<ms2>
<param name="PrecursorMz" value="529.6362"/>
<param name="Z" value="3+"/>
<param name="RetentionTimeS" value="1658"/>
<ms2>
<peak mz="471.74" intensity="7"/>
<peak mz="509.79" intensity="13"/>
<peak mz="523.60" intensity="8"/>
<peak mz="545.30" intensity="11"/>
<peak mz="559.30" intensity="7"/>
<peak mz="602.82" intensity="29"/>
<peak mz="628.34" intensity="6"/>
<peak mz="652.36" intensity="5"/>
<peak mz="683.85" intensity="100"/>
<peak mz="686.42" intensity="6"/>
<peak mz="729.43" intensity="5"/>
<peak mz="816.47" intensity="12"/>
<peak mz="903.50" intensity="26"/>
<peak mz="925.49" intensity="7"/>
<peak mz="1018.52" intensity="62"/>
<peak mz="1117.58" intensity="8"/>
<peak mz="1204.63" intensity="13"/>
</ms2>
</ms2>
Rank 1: IIGVSVDSSGK[Carbamidomethyl]QALR
Posterior probability: 0.70
Observed mass: 1585.887 Da
Explained peaks: y10++ = 559.30 | y11++ = 602.82 | y12++ = 652.36 | y6 = 729.43 | y7 = 816.47 | y8 = 903.50 | y9 = 1018.52 | y10 = 1117.58 | y11 = 1204.63

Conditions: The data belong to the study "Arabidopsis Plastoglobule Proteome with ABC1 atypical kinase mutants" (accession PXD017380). Taxonomy: Arabidopsis thaliana. Sample conditions: strain: Col-0; time: 2.5 weeks growth; medium: soil, 16 hour photoperiod. Cleavage enzyme: trypsin. Note that the instrument was Q Exactive.